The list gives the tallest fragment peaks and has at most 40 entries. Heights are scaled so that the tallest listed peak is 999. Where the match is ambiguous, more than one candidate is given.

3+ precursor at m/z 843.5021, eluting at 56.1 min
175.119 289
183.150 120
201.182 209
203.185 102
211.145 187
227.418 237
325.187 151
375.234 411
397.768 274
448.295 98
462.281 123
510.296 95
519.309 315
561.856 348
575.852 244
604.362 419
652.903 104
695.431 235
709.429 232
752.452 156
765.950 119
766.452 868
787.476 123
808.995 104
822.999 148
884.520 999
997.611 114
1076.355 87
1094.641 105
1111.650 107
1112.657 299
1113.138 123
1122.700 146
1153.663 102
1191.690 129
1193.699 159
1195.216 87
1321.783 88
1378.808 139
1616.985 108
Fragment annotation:
175.119: y1
183.150: internal-PL-CO
211.145: internal-PL
325.187: internal-PLN
375.234: y3
519.309: b4++
575.852: b5++
604.362: b6++
652.903: b7++
709.429: b8++
765.950: y15-H2O++
766.452: b9++
787.476: y7
822.999: b10++
884.520: y8
997.611: y9
1094.641: y10-NH3
1111.650: y10
1321.783: y12
1378.808: y13
Best match: [+304.2054]-K[+304.2054]E[+57.0215]GGLGPLNIPLLADVTR
Probability correct: 0.70
Also possible: other (prob. 0.30)
Precursor neutral mass: 2527.484 Da

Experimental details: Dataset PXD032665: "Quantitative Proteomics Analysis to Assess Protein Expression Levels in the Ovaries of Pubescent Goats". Origin (species): Capra hircus. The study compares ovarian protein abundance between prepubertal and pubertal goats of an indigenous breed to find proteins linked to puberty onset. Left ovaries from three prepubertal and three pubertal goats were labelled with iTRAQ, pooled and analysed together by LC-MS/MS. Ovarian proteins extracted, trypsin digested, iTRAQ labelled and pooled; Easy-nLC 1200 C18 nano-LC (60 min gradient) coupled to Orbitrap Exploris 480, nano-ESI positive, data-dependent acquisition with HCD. Experimental condition: strain: Anhui white goat; material: ovary; itraq mix: prepubertal and pubertal ovaries. The proteins were cleaved with trypsin.